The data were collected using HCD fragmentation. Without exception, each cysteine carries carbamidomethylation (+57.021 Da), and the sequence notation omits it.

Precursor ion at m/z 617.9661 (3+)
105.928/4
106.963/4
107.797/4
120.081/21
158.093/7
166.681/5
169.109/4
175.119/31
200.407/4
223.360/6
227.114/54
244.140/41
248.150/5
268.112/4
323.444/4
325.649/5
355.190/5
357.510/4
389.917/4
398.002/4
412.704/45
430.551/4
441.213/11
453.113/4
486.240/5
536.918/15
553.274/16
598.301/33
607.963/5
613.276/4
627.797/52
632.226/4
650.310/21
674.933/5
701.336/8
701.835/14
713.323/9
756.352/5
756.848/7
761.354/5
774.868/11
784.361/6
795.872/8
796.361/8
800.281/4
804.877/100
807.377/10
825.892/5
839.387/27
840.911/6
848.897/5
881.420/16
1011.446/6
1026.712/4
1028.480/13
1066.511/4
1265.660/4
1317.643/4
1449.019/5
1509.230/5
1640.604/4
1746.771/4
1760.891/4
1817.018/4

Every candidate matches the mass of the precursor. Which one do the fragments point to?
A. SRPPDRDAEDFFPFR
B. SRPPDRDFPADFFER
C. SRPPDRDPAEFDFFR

Answer: B
b and y ions matched to peaks: 10 for A, 19 for B and 10 for C.

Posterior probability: 0.99
Ions assigned: 804.877 is y13++; 227.114 is b2-NH3+; 627.797 is b11++; 412.704 is b7++; 244.140 is b2+; 598.301 is y4+; 175.119 is y1+; 839.387 is b14++; 650.310 is y10++; 120.081 is immonium F; 881.420 is y7+; 553.274 is b5+; 536.918 is y13+++; 701.835 is b12++ isotope; 1028.480 is y8+; 774.868 is b13++; 441.213 is y7++; 807.377 is b7-NH3+; 713.323 is y5+; 701.336 is b12++; 796.361 is y13-NH3++; 795.872 is y13-H2O++; 158.093 is y1-NH3+; 756.848 is y12++ isotope; 1011.446 is y8-NH3+; 784.361 is y6+; 355.190 is b6++; 486.240 is b8++; 756.352 is y12++